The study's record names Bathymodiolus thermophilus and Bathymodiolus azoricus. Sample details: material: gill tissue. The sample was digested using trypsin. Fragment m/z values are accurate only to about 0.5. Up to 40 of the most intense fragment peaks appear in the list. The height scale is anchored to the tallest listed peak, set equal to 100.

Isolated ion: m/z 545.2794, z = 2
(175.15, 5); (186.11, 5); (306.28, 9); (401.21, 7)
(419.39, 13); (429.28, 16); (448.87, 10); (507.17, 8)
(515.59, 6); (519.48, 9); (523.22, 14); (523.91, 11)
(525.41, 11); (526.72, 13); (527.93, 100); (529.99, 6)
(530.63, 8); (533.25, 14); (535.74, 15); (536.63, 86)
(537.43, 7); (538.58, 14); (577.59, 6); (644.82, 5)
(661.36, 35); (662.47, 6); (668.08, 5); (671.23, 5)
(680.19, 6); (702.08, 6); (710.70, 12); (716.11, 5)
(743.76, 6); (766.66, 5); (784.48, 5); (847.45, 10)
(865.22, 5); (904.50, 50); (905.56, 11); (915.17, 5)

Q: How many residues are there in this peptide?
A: 9 amino acid residues.

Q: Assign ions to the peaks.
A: y1 = 175.15, y2 = 306.28, y3 = 419.39, y5 = 661.36, y6 = 847.45, y7 = 904.50, b2 = 186.11, b4 = 429.28, b6 = 671.23, b7 = 784.48, b5-NH3 = 525.41, precursor-H2O++ = 536.63, y5 M+1 = 662.47, y7 M+1 = 905.56

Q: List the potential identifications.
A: GQGWLELMR
Assignment confidence: near certain
Alternatives: none found

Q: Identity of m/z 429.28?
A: m/z 429.28: b4, the first 4 residues (GQGW), charge 1+.

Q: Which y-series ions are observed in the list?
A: y1, y2, y3, y5, y6 and y7.

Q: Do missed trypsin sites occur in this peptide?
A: Missed sites: 0.